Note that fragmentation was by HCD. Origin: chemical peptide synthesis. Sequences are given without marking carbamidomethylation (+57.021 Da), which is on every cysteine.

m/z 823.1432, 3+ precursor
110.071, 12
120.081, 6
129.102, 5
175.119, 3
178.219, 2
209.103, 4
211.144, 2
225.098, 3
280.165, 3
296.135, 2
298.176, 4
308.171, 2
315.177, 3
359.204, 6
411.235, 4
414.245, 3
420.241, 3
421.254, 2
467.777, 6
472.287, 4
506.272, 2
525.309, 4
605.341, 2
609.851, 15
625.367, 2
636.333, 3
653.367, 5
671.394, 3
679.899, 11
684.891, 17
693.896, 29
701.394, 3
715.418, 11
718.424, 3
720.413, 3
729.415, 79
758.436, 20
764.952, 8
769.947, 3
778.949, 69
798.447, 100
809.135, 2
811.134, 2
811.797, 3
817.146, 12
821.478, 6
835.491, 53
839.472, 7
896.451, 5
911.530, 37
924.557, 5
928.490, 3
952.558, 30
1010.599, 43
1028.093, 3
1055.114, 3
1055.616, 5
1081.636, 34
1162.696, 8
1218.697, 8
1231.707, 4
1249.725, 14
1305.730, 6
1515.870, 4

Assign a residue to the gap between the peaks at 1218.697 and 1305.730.
The spacing of 87.033 matches serine (S), whose residue mass is 87.032.

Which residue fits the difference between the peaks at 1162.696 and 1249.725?
That is a gap of 87.029, so it matches serine (S) (residue mass 87.032).

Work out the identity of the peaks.
175.119,y1
359.204,y3
472.287,y4
701.394,y6
798.447,y7
911.530,y8
1010.599,y9
1081.636,y10
1218.697,y11
609.851,y11++
1305.730,y12
653.367,y12++
1515.870,y14
758.436,y14++
718.424,y21+++
315.177,b3
414.245,b4
839.472,b9
420.241,b9++
952.558,b10
525.309,b11++
1162.696,b12
1249.725,b13
625.367,b13++
693.896,b14++
729.415,b15++
778.949,b16++
835.491,b17++
1055.114,b21++
411.235,b9-H2O++
467.777,b10-H2O++
1231.707,b13-H2O
684.891,b14-H2O++
720.413,b15-H2O++
769.947,b16-H2O++
924.557,a10
817.146,precursor-H2O+++
209.103,int. HA
211.144,int. LP
225.098,int. SH
280.165,int. SLP-H2O
296.135,int. SHA
298.176,int. SLP
308.171,int. HAV
421.254,int. HAVI
506.272,int. PLSHA
605.341,int. PLSHAV
110.071,imm. H
1055.616,b21++ 13C

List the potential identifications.
ASRVPVAASLPLSHAVIPTQLPSR [99%]